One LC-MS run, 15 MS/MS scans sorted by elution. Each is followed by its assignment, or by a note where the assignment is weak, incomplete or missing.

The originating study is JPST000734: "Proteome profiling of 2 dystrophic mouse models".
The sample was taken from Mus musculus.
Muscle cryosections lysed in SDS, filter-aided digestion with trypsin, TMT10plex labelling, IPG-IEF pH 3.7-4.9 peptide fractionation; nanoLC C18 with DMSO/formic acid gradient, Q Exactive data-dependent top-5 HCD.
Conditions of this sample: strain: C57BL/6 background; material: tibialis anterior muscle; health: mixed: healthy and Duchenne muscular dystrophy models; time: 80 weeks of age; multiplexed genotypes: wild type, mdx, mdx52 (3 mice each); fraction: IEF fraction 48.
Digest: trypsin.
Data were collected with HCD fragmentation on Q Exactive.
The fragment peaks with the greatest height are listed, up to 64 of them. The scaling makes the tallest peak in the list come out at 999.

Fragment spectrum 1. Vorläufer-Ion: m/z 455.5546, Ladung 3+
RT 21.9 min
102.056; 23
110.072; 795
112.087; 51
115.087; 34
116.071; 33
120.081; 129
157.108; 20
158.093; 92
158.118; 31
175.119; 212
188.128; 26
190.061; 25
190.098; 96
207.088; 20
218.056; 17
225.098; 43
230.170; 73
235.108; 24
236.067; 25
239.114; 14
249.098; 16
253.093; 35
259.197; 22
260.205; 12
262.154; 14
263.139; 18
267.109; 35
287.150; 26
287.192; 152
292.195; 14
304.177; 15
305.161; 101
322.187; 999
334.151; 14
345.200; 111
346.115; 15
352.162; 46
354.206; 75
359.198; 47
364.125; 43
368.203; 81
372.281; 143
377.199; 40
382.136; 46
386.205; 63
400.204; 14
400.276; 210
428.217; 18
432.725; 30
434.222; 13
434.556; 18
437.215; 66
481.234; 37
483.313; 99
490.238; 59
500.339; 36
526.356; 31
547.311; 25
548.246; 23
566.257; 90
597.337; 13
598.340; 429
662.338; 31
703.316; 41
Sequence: (tmt)-GLM(ox)DHEDFR [almost certain]
Mass error: +1.9 ppm
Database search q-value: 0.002
Specificity: one end was not made by the enzyme
Interpreted peaks:
E immonium 102.06
H immonium 110.07
R-NH3 immonium 112.09
F immonium 120.08
y1-H2O 157.11
y1-NH3 158.09
y1 175.12
int. DH-CO 225.10
intact tag 230.17
int. HE-CO 239.11
int. HE-H2O 249.10
int. DH 253.09
a1 259.20
int. HE 267.11
b1 287.19
y2-H2O 304.18
y2-NH3 305.16
y2 322.19
y5^2 352.16
int. DHE-H2O 364.13
a2 372.28
int. DHE 382.14
b5^2 400.20
b2 400.28
precursor-CH4SO^3 434.22
precursor-CH4SO^3 13C 434.56
y3 437.22
b3-CH4SO 483.31
b3 547.31
y4-H2O 548.25
y4 566.26
b4-CH4SO 598.34
b4 662.34
y5 703.32

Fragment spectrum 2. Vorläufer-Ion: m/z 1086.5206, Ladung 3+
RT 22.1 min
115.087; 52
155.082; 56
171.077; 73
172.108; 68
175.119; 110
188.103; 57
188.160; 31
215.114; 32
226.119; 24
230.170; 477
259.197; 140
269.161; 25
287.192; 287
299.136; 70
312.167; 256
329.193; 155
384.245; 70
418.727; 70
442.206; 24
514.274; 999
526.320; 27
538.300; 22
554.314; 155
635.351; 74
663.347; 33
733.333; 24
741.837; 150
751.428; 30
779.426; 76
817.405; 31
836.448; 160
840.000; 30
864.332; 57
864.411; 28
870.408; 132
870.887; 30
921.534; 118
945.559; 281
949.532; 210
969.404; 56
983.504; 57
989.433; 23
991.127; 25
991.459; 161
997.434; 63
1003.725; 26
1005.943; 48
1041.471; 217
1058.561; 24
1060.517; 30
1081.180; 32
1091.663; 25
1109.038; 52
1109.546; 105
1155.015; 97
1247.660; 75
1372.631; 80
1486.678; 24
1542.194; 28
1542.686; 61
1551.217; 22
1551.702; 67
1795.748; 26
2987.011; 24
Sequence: (tmt)-GPP(ox)GPQGLP(ox)GQP(ox)GTAGEP(ox)GRDGNPGSDGQPGR [about even]
Interpreted peaks:
int. GP 155.08
int. P(ox)G 171.08
y1 175.12
y2-NH3 215.11
int. PQ 226.12
intact tag 230.17
a1 259.20
b1 287.19
int. P(ox)GQ 299.14
y3-NH3 312.17
y3 329.19
b2 384.25
int. P(ox)GRD 442.21
y5 514.27
a4 526.32
b4 554.31
y15^2 741.84
a6 751.43
b6 779.43
b7 836.45
y9 870.41
a8 921.53
b8 949.53
y31^3 991.13
y21-NH3^2 997.43
y21^2 1005.94
y11 1041.47
b21^2 1109.04
b21^2 13C 1109.55
y24^2 1155.02
b11 1247.66
b27^2 1372.63

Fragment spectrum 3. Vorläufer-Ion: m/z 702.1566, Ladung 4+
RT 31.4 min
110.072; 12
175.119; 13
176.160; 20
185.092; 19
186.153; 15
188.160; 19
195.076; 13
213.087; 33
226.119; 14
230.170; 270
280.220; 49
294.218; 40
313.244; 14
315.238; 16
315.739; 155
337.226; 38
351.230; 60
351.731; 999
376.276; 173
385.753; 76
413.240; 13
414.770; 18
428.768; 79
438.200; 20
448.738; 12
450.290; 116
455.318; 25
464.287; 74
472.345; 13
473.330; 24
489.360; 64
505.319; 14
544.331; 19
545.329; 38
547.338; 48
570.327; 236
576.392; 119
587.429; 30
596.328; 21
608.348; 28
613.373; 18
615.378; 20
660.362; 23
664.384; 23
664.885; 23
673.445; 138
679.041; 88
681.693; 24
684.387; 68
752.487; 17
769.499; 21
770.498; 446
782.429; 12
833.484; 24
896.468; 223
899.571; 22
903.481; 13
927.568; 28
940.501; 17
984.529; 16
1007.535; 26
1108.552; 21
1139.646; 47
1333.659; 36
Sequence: (tmt)-K(tmt)DPGAPDPK(tmt)N(deam)NPDPPSLK(tmt) with an M+1 precursor [about even]; (tmt)-K(tmt)DPGAPDPK(tmt)NN(deam)PDPPSLK(tmt) with an M+1 precursor [less likely]
Interpreted peaks (best match):
int. PS 185.09
int. DP 213.09
int. PGA 226.12
intact tag 230.17
b1^2 294.22
y4^2 337.23
b2^2 351.73
y1 376.28
y5^2 385.75
b4^2 428.77
int. PGAPD 438.20
int. PK(tmt) 455.32
b5^2 464.29
y2 489.36
b7^2 570.33
y3 576.39
b1 587.43
b11^3 608.35
y4 673.45
b13^3 679.04
int. PK(tmt)N(deam)N 684.39
y5-H2O 752.49
y5 770.50
int. PDPK(tmt)N(deam) 782.43
y11^2 833.48
int. PDPK(tmt)N(deam)N 896.47
a5 899.57
b5 927.57
b7 1139.65

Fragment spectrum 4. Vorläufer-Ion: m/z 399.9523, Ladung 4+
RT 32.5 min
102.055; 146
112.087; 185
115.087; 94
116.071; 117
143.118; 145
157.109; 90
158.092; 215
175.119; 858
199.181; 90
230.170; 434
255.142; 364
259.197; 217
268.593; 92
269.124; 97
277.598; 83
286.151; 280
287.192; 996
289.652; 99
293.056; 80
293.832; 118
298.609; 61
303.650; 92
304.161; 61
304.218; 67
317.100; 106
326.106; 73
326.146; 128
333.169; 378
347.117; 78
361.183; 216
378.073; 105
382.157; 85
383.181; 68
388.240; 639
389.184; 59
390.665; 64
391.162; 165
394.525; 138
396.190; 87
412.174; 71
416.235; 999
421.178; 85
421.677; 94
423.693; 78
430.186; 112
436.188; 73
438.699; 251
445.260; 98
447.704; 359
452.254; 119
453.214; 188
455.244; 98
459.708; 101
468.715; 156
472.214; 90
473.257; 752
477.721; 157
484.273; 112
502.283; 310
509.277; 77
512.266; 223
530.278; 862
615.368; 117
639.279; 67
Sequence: unknown

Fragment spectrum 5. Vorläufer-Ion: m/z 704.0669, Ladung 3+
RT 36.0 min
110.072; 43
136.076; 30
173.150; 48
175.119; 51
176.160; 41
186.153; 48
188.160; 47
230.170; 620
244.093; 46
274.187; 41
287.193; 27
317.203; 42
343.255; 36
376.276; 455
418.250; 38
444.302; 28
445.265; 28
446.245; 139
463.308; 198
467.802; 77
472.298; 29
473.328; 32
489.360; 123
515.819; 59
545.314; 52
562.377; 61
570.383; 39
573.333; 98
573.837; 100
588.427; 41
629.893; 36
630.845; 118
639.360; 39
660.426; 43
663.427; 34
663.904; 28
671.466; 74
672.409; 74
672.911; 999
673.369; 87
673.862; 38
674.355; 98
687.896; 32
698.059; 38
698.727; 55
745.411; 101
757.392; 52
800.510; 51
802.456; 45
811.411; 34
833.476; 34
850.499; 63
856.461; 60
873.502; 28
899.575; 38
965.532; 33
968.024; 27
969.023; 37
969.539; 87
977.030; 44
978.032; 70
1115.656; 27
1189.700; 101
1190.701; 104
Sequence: (tmt)-GGTLK(tmt)DDDW(kyn)GNIK(tmt) [highly likely]
Mass error: +5.4 ppm
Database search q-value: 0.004
Interpreted peaks:
intact tag 230.17
b1 287.19
y1 376.28
b3 445.27
y2 489.36
b6^2 515.82
b7^2 573.33
b7^2 13C 573.84
b8^2 630.85
y4 660.43
precursor-H2O^3 698.06
b11^2 811.41
y5 850.50
y6 965.53

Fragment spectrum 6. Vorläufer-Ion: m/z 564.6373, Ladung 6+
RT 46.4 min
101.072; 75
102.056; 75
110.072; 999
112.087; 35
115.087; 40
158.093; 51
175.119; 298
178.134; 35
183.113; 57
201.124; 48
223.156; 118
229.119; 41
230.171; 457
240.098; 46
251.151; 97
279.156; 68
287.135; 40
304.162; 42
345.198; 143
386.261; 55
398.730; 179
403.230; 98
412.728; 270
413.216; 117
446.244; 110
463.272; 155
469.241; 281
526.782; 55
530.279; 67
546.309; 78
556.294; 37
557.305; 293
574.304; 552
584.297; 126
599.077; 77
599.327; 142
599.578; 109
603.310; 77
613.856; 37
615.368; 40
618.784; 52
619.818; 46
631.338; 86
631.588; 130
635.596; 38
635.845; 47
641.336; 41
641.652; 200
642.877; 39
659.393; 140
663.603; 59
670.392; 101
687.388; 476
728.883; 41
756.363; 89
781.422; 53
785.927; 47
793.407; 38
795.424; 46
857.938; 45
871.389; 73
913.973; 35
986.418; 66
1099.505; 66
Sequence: (tmt)-DTQLHLDDALRGQEDLK(tmt)EQLAMVER with an M+1 precursor [highly likely]
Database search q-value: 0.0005
Interpreted peaks:
Q immonium 101.07
E immonium 102.06
H immonium 110.07
R-NH3 immonium 112.09
y1-NH3 158.09
y1 175.12
int. LD-CO 201.12
int. LH-CO 223.16
int. LD 229.12
intact tag 230.17
int. LH 251.15
y2-NH3 287.14
y2 304.16
b1 345.20
y3 403.23
b5^2 412.73
b2 446.24
b7^2 526.78
a3 546.31
b3-H2O 556.29
b3 574.30
b8^2 584.30
int. K(tmt)EQ 615.37
b9^2 619.82
a4 659.39
b4 687.39

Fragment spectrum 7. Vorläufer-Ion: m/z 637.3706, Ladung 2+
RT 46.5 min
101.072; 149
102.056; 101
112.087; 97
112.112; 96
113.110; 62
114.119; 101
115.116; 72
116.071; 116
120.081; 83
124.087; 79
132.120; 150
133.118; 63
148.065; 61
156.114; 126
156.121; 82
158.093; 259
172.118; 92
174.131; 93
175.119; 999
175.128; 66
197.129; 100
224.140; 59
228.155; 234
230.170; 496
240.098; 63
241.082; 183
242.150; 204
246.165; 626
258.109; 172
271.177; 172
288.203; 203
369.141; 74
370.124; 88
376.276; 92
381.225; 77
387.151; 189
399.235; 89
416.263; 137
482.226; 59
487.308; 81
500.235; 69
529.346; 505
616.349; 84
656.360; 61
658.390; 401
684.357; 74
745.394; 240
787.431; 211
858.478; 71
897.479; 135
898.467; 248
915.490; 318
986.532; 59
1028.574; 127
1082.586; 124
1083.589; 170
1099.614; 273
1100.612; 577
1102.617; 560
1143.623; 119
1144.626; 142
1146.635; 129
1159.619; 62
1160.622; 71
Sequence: unassigned

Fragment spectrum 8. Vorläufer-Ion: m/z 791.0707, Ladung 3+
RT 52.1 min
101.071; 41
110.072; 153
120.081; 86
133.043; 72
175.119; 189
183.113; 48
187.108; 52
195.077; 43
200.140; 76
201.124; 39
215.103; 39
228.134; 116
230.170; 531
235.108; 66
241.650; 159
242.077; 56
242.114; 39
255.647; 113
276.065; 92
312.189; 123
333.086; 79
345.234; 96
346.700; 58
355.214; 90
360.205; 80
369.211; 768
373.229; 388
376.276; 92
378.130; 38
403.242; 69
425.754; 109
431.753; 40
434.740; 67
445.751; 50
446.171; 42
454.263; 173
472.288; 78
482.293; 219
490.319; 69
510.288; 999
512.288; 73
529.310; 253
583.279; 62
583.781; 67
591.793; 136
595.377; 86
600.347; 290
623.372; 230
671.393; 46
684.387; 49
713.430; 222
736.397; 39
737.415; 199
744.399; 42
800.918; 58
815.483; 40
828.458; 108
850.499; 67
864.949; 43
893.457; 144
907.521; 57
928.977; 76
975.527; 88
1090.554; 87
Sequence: (tmt)-E(me)HINLGC(cam)DVDFDIAGPSIR [highly likely]
Mass error: +2.6 ppm
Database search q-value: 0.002
Interpreted peaks:
H immonium 110.07
F immonium 120.08
C(cam) immonium 133.04
y1 175.12
int. SI-H2O 183.11
int. DV-CO 187.11
int. SI 201.12
int. DV 215.10
y4-NH3^2 228.13
intact tag 230.17
int. GPS 242.11
b2^2 255.65
int. C(cam)D 276.07
b3^2 312.19
int. GC(cam)D 333.09
a1 345.23
b4-H2O^2 360.21
b4^2 369.21
b1 373.23
int. DFD 378.13
b5^2 425.75
b6-NH3^2 445.75
int. LGC(cam)D 446.17
b6^2 454.26
y4 472.29
a2 482.29
b2 510.29
y5-NH3 512.29
y5 529.31
b8-NH3^2 583.28
b8-NH3^2 13C 583.78
b8^2 591.79
a3 595.38
y6 600.35
b3 623.37
y7 713.43
b4 737.42
y8 828.46
b5 850.50
b6 907.52
y9 975.53
y10 1090.55

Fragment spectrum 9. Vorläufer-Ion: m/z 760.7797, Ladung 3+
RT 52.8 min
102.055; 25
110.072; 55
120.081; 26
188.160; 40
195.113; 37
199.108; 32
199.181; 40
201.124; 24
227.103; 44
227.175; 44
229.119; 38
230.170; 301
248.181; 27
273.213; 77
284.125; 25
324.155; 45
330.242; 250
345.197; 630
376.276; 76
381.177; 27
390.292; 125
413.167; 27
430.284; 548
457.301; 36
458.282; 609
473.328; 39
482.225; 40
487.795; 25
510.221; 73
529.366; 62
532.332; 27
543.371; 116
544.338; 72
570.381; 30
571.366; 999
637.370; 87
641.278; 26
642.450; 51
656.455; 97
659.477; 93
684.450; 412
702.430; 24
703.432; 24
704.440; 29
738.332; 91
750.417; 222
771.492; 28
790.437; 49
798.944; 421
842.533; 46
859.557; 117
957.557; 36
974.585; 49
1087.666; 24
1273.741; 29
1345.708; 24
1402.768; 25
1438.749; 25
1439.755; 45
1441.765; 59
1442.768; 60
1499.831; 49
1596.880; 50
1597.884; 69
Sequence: (tmt)-DILIPPEGELDAELR(me)K(tmt) [highly likely]
Mass error: +1.3 ppm
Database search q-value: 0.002
Interpreted peaks:
E immonium 102.06
int. PP 195.11
int. PE-CO 199.11
int. IL-CO 199.18
int. LD-CO 201.12
int. PE 227.10
int. IL 227.18
int. LD 229.12
intact tag 230.17
int. PEG 284.13
int. PPE 324.16
y3^2 330.24
b1 345.20
y1 376.28
int. PPEG 381.18
int. PEGE 413.17
y5^2 430.28
b2 458.28
y6^2 487.80
int. PPEGE 510.22
y2-NH3 529.37
a3 543.37
y7^2 544.34
b3 571.37
y9^2 637.37
int. PEGELD 641.28
y3-NH3 642.45
a4 656.46
y3 659.48
b4 684.45
y11^2 750.42
y4-NH3 771.49
y12-NH3^2 790.44
y12^2 798.94
y5-NH3 842.53
y5 859.56
y6-NH3 957.56
y6 974.59
y7 1087.67
y9 1273.74
y10 1402.77
y11 1499.83
y12 1596.88
y12 13C 1597.88

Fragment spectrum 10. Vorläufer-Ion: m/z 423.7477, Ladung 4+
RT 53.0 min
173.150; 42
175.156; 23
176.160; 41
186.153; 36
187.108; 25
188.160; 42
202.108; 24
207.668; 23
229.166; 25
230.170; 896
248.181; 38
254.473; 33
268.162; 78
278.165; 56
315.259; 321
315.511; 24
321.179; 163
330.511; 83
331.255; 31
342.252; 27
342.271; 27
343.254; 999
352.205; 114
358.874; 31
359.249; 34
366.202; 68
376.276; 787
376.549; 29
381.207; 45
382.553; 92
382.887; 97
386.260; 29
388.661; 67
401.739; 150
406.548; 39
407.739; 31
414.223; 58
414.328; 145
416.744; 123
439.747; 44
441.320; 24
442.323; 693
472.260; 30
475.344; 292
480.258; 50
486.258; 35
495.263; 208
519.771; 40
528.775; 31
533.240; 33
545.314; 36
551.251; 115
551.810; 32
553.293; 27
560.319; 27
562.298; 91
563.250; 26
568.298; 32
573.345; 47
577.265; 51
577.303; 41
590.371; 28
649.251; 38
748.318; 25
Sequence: (tmt)-LVPPSVELDVK(tmt) + a calcium ion in place of two protons (+37.947 Da) (site open) [highly likely]
Interpreted peaks:
int. SV 187.11
intact tag 230.17
a1 315.26
b1 343.25
y1-NH3 359.25
y1 376.28
a2 414.33
b2 442.32
y2 475.34
y7-H2O^2 519.77
y7^2 528.78
y8-H2O^2 568.30
y3-NH3 573.35
y8^2 577.30
y3 590.37

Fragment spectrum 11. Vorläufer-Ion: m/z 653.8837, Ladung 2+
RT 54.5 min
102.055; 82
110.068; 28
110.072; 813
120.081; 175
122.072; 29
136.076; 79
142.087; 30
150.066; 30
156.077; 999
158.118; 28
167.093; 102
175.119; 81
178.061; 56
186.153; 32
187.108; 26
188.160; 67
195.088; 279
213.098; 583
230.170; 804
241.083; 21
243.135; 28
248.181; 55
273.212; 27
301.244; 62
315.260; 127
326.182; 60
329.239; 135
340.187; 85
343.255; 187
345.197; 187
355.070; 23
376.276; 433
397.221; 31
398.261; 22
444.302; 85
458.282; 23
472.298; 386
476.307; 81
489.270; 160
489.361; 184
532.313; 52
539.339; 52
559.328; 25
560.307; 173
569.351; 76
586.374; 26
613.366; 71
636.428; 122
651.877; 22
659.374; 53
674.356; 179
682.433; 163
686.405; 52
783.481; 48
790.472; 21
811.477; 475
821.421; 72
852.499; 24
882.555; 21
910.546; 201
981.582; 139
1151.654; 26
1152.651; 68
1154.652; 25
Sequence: (tmt)-IEPLEVALGH [almost certain]
Mass error: +2.5 ppm
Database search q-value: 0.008
Specificity: one end was not made by the enzyme
Interpreted peaks:
E immonium 102.06
H immonium 110.07
y1 156.08
y2-H2O 195.09
y2 213.10
intact tag 230.17
int. LE 243.14
a1 315.26
y3 326.18
int. EPL 340.19
b1 343.26
y4 397.22
a2 444.30
b2 472.30
b3 569.35
b4 682.43
a5 783.48
b5 811.48
a6 882.56
b6 910.55
b7 981.58

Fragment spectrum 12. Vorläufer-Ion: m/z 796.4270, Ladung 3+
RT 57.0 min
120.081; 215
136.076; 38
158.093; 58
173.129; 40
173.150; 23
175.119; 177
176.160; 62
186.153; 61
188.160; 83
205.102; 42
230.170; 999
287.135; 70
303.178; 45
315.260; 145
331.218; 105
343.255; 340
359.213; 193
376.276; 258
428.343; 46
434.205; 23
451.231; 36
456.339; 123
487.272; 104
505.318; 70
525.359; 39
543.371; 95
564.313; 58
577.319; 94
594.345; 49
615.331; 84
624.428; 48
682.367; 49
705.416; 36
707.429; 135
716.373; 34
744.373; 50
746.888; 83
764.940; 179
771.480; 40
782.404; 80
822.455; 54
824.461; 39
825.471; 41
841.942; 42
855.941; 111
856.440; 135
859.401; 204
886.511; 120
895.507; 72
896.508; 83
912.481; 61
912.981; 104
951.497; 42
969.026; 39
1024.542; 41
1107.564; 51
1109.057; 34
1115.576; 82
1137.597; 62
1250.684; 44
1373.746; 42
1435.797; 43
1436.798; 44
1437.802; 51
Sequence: none found

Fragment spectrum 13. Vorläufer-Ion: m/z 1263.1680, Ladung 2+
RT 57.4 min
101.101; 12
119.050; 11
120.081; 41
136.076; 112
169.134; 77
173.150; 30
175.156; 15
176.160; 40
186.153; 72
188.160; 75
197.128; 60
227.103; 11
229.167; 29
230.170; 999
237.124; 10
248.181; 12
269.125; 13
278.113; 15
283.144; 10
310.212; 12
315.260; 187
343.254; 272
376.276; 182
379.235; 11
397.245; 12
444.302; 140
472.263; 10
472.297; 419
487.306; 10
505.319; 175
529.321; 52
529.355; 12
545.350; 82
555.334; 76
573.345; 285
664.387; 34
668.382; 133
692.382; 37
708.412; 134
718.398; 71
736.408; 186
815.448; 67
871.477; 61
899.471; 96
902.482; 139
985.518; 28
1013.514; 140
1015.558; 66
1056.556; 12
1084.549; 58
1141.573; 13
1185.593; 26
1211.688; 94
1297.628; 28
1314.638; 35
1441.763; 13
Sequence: unassigned

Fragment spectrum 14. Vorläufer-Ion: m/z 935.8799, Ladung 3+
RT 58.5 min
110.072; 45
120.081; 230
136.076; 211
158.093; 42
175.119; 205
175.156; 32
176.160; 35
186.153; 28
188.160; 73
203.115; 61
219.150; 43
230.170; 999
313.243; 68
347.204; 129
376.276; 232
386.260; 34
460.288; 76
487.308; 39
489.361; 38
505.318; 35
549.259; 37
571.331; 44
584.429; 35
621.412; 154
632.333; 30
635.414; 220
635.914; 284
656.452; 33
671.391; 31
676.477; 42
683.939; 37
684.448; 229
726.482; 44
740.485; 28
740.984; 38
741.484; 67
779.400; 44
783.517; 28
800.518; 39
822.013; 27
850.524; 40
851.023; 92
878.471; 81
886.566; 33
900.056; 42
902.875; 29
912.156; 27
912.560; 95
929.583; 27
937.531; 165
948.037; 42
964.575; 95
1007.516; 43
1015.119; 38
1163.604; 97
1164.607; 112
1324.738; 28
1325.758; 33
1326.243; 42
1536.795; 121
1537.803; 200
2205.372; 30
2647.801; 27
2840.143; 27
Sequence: (tmt)-LIK(succ)VEK(tmt)PLYGVEVFVGETAR [highly likely]
Mass error: +3.0 ppm
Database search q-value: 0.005
Interpreted peaks:
F immonium 120.08
Y immonium 136.08
y1-NH3 158.09
y1 175.12
intact tag 230.17
y3 347.20
y6 632.33
b6^2 635.41
b6^2 13C 635.91
a3 656.45
b7^2 683.94
b3 684.45
b8^2 740.49
b8^2 13C 740.98
b8^2 13C2 741.48
y7 779.40
b4 783.52
b9^2 822.01
b10^2 850.52
y8 878.47
b11^2 900.06
b5 912.56
b12^2 964.58
y9 1007.52
y11 1163.60
y11 13C 1164.61
y14 1536.80
y14 13C 1537.80

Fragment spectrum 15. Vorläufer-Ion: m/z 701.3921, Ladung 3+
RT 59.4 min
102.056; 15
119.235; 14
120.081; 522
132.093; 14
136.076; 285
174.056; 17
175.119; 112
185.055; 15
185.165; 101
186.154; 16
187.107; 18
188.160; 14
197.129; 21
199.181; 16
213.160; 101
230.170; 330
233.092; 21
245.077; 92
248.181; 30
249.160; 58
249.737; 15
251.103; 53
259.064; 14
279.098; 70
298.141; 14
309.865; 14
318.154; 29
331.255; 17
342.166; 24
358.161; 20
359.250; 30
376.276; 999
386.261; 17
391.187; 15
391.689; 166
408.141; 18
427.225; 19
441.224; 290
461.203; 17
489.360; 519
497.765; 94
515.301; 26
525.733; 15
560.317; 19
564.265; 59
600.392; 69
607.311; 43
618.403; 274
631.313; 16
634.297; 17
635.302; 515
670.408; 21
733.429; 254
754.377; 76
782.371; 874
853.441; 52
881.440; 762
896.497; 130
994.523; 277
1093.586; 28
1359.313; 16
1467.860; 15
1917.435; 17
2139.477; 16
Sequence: (tmt)-GM(diox)GGAFVLVLYDEIK(tmt) [highly likely]
Mass error: +0.5 ppm
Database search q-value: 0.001
Interpreted peaks:
E immonium 102.06
F immonium 120.08
Y immonium 136.08
int. VL-CO 185.17
int. VL 213.16
intact tag 230.17
int. DE 245.08
int. YD-CO 251.10
int. YD 279.10
int. DEI 358.16
y1-NH3 359.25
y1 376.28
int. YDE 408.14
y2 489.36
b4 564.27
y3-H2O 600.39
a5 607.31
y3 618.40
b5 635.30
y4 733.43
a6 754.38
b6 782.37
a7 853.44
b7 881.44
y5 896.50
b8 994.52
b9 1093.59
y10 1467.86